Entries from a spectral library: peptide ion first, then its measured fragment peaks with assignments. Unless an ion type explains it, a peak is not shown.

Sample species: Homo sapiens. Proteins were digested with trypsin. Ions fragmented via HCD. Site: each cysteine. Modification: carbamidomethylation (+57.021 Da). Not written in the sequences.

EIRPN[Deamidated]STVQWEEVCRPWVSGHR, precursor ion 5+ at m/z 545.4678
[215.139, 10] a2
[369.197, 13] y3
[381.225, 15] b3-H2O
[456.230, 47] y4
[497.769, 12] y8^2+
[577.785, 67] y9^2+
[593.302, 35] b5-H2O
[611.313, 12] b5
[627.319, 58] y10^2+
[680.335, 23] b6-H2O
[682.834, 15] y11-H2O^2+
[683.338, 16] y11-H2O^2+ iso1
[691.840, 100] y11^2+
[723.372, 12] y6-H2O
[747.354, 28] y12-H2O^2+
[756.361, 62] y12^2+
[781.386, 71] b7-H2O
[799.395, 24] b7
[838.431, 22] y7
[849.400, 33] y13^2+
[880.450, 15] b8-H2O
[898.463, 14] b8
[1008.510, 9] b9-H2O
[1026.520, 12] b9
ID confidence: almost certain, 99%

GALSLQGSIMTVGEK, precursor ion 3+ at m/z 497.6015
[129.066, 25] b2
[129.102, 79] y1-H2O
[130.086, 37] y1-NH3
[147.113, 56] y1
[242.150, 23] b3
[258.145, 23] y2-H2O
[311.171, 36] b4-H2O
[329.182, 38] b4
[333.177, 100] y3
[386.206, 11] int SLQG
[424.260, 11] b5-H2O
[432.245, 57] y4
[516.270, 12] y5-NH3
[533.293, 82] y5
ID confidence: almost certain, 99%

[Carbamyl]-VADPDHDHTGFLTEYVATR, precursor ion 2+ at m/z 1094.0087
[143.082, 5] b1
[175.119, 23] y1
[213.087, 5] int DP
[214.119, 5] b2
[253.093, 23] int DH
[259.140, 5] y2-NH3
[276.166, 6] y2
[330.178, 6] y3-NH3
[347.204, 17] y3
[350.147, 14] int PDH
[368.120, 7] int DHD
[390.152, 5] int HDH
[446.272, 10] y4
[465.173, 47] int DPDH
[602.233, 11] int PDHDH
[609.336, 23] y5
[688.852, 8] y12-H2O^2+
[697.858, 7] y12^2+
[703.279, 5] int PDHDHT
[738.380, 9] y6
[793.312, 7] b7
[814.895, 12] y14-H2O^2+
[815.396, 14] y14-H2O^2+ iso1
[823.900, 36] y14^2+
[839.427, 18] y7
[881.415, 10] y15^2+
[920.935, 32] y16-H2O^2+
[921.436, 43] y16-H2O^2+ iso1
[929.940, 100] y16^2+
[952.511, 19] y8
[1022.978, 5] y18^2+
[1023.473, 9] y18^2+ iso1
[1085.497, 18] parent-NH3^2+
[1099.579, 12] y9
[1156.600, 52] y10
[1239.640, 5] y11-H2O
[1257.648, 49] y11
[1376.697, 6] y12-H2O
[1394.707, 63] y12
[1492.719, 4] y13-NH3
[1509.734, 27] y13
[1510.737, 27] y13 iso1
[1646.793, 5] y14
ID confidence: almost certain, 99%

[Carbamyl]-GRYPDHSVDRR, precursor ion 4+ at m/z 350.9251
[136.076, 65] imm(Y)
[158.093, 10] y1-NH3
[166.114, 65] y2^2+
[175.119, 64] y1
[197.104, 17] int HS-CO
[223.628, 9] y3^2+
[225.098, 14] int HS
[229.141, 9] a2
[240.110, 12] b2-NH3
[253.093, 16] int DH
[257.136, 100] b2
[273.162, 17] y4^2+
[314.194, 16] y2-NH3
[316.677, 73] y5^2+
[331.220, 20] y2
[346.421, 13] parent-H2O^4+
[346.673, 20] parent-H2O^4+ iso1
[376.201, 14] y6-H2O^2+
[385.207, 58] y6^2+
[392.204, 35] a3
[420.199, 75] b3
[429.220, 19] y3-NH3
[433.713, 11] y7-H2O^2+
[439.196, 9] int DHSV
[442.720, 26] y7^2+
[491.248, 9] y8^2+
[528.292, 10] y4-NH3
[615.320, 13] y5-NH3
[632.279, 41] b5
ID confidence: almost certain, 99%